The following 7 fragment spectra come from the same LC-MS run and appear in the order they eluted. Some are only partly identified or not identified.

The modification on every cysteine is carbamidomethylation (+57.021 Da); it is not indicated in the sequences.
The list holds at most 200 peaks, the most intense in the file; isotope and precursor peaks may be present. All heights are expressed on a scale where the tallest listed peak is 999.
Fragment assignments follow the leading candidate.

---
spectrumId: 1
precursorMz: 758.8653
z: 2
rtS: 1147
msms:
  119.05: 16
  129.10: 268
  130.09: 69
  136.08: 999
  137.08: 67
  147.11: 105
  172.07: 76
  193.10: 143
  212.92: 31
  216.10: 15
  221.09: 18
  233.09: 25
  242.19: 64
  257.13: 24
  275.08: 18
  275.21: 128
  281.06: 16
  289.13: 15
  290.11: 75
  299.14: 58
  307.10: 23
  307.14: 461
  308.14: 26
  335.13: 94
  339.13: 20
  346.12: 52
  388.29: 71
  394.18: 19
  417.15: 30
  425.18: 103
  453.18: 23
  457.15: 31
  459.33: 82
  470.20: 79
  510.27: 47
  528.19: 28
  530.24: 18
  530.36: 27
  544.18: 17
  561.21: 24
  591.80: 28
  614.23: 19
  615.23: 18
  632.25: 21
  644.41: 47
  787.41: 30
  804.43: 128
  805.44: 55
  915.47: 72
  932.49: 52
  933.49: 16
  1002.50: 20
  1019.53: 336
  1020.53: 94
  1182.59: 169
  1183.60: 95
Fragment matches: -
Best candidate: no reliable match
Precursor neutral mass: 1515.716 Da

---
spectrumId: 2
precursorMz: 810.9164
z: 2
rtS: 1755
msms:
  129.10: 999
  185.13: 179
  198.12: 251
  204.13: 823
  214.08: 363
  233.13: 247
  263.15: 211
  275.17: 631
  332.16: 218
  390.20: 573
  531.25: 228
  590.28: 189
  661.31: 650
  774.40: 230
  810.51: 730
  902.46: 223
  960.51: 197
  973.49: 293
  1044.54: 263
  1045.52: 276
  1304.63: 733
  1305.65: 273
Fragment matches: -
Best candidate: not identified
Precursor neutral mass: 1619.818 Da

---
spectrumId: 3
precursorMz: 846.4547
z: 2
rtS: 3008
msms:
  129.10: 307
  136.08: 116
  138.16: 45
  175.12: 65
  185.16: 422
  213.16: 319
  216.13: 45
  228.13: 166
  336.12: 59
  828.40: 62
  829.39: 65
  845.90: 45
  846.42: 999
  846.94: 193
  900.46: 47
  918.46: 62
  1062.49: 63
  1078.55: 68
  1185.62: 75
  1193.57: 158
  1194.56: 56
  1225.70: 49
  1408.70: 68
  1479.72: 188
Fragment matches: -
Best candidate: unidentified
Precursor neutral mass: 1690.895 Da

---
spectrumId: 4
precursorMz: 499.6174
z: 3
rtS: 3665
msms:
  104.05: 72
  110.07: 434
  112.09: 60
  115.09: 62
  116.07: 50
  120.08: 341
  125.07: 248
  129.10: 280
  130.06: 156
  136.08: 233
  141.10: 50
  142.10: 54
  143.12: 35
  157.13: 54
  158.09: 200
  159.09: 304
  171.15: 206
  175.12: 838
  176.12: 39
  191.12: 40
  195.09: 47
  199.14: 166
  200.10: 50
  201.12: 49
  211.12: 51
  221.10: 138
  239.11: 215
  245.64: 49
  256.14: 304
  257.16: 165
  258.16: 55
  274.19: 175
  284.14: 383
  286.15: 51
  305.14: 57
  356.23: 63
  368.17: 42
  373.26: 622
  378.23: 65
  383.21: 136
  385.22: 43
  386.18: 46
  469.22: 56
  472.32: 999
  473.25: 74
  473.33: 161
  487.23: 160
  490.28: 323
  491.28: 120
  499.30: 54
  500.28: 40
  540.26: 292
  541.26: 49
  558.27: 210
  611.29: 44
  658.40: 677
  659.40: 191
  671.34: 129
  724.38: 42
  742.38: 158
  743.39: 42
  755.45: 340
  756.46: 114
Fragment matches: -
Best candidate: no peptide assigned
Precursor neutral mass: 1495.830 Da

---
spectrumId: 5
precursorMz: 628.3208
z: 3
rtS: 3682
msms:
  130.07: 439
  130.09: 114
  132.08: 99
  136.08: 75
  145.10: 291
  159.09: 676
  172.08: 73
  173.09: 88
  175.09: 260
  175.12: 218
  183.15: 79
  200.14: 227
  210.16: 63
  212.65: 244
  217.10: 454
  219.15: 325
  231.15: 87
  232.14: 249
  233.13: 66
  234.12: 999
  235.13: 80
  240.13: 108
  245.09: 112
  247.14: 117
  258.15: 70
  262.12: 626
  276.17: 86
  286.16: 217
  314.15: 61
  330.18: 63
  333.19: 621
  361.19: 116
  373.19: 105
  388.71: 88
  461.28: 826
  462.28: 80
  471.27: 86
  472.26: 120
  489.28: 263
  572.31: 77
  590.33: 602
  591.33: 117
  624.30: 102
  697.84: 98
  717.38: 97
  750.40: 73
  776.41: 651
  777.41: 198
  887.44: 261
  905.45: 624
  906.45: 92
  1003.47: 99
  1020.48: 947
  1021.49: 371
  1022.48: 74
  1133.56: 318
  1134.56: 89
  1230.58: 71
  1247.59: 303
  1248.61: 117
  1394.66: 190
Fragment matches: -
Best candidate: unknown
Precursor neutral mass: 1881.941 Da

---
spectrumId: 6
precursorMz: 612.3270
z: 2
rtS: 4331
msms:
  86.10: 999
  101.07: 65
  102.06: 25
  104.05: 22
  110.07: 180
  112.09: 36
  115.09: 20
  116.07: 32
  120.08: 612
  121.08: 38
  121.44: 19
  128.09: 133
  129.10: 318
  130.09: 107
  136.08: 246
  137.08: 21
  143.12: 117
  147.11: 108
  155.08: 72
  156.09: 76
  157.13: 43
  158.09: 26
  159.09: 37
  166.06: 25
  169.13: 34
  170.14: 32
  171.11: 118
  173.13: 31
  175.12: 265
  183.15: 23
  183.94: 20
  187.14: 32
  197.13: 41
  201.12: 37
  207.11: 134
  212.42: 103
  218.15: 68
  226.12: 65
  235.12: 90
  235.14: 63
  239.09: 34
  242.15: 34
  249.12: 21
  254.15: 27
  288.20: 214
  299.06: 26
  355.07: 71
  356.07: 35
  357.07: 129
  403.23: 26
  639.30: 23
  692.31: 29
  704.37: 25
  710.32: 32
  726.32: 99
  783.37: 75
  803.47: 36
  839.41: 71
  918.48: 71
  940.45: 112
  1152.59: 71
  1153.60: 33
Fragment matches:
175.12,y1 +R
288.20,y2 +L
403.23,y3 +D
726.32,y5 +CY
839.41,y6 +I
940.45,y7 +T
171.11,b2 +LG
158.09,y1-NH3
143.12,a2
86.10,immonium L/I
112.09,immonium R-NH3
136.08,immonium Y
137.08,immonium Y M+1
Best candidate: LGLTICYDLR
Match probability: 90%
Precursor mass error: +1.2 ppm; Precursor neutral mass: 1222.639 Da; Residues the ladder does not order: L1-G2, C6-Y7

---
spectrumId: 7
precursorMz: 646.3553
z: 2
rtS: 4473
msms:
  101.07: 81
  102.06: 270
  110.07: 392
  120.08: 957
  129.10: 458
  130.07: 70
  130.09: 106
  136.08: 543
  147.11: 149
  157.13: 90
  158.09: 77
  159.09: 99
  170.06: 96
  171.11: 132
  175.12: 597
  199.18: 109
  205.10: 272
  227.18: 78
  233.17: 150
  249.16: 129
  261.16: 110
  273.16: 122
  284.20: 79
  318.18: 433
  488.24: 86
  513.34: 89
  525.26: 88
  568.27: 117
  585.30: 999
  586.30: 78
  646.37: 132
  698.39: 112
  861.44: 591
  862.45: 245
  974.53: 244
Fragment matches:
175.12,y1 +R
488.24,y4 +PSE
585.30,y5 +P
698.39,y6 +L
861.44,y7 +Y
974.53,y8 +I
205.10,b2 +FG
318.18,b3 +L
158.09,y1-NH3
568.27,y5-NH3
171.11,int GL
199.18,int LI-CO
227.18,int LI
284.20,int GLI
102.06,immonium E
120.08,immonium F
136.08,immonium Y
586.30,y5 M+1
862.45,y7 M+1
Best candidate: FGLIYLPPSER
Match probability: 99%
Precursor mass error: -0.9 ppm; Precursor neutral mass: 1290.696 Da; Residues the ladder does not order: F1-G2, P8-E10

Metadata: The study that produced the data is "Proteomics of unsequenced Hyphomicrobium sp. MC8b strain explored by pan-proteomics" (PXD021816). The biological source of the sample is Hyphomicrobium sp. MC8b. Cell pellets lysed in LDS buffer with bead beating; short SDS-PAGE, single gel band in-gel trypsin digestion; nanoLC C18 90-min gradient on Q Exactive HF, Top20 data-dependent HCD, label-free quantification. The peptides result from digestion with trypsin. What were the spectra measured on? Q Exactive HF.